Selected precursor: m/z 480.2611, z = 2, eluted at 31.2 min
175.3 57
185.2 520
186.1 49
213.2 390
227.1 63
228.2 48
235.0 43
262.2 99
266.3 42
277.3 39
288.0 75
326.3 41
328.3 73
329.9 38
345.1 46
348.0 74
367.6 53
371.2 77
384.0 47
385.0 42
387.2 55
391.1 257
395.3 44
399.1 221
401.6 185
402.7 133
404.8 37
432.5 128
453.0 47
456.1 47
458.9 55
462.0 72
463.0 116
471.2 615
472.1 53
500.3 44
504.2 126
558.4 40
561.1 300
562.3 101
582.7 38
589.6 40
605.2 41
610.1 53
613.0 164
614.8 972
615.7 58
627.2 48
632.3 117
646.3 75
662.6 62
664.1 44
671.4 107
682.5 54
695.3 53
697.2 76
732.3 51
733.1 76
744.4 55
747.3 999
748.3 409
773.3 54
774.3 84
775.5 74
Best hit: LVDAGIESR [99%]
Modified residues: none
Elemental formula: C40H70N12O15
Calculated monoisotopic mass: 958.5084 Da
Share of listed intensity explained: 51%
Bond coverage: 6 of 8
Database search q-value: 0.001
Protein match: Collagen alpha-1(VII) chain (Col7a1, Q63870)
Residues: 1705-1713
Fragment matches:
- 185.2: a2+
- 213.2: b2+
- 262.2: y2+
- 371.2: a4+
- 391.1: y3+
- 399.1: b4+
- 456.1: b5+
- 471.2: prec-H2O++
- 504.2: y4+
- 561.1: y5+
- 562.3: y5+ iso1
- 632.3: y6+
- 747.3: y7+
- 748.3: y7+ iso1

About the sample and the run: Sampled organism(s): Mus musculus. Conditions of this sample: treatment: pulsed SILAC heavy lysine diet. Enzyme used for proteolysis: trypsin. The experiment used CID for fragmentation. Fragment tolerance: 0.5 m/z.